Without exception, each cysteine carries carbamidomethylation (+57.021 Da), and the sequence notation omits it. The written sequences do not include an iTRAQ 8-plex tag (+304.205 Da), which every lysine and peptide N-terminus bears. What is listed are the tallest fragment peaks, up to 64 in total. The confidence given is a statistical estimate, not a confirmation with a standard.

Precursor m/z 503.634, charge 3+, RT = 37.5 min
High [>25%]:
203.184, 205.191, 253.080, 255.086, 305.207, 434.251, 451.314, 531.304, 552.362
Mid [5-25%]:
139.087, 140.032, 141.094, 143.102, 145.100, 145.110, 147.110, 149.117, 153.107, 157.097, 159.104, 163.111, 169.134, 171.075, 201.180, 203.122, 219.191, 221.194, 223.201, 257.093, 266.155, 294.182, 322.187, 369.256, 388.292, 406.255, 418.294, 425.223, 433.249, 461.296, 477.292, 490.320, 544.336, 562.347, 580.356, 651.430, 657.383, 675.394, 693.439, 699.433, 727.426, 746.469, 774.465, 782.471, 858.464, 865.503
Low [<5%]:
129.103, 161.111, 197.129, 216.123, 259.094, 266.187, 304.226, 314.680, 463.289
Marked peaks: y_1 at 451.314 | y_2 at 552.362 | y_3 at 651.430 | y_4 at 782.471 | b_1 at 434.251 | b_2 at 531.304 | b_4 at 727.426 | b_5 at 858.464 | a_1 at 406.255 | a_4 at 699.433
Potential peptides: {"EPPVMVTK": 0.99}
Modified residues: only the fixed ones
Molecular formula: C54[13C]14H117N15[15N]2O18S
Theoretical neutral mass: 1507.8894 Da
Backbone bonds with an ion: 6 of 7
Precursor neutral mass: 1507.880 Da
Residues the ladder does not order: P3-V4

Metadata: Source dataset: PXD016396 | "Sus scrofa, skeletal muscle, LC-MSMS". The sample under study is from Sus scrofa domesticus. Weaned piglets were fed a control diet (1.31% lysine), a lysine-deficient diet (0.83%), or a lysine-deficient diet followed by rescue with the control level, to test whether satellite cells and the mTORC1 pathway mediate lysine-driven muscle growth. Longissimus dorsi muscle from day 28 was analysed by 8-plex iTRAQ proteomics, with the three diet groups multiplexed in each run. Conditions of this sample: run type: fraction series; strain: Duroc x Landrace x Large White crossbred; material: longissimus dorsi skeletal muscle; multiplexed diets: control (1.31% lysine), lysine deficiency (0.83% lysine), lysine rescue, pooled reference; fraction: 12. Protein digestion was performed with trypsin. The instrument was Orbitrap Fusion, and the fragmentation method was HCD.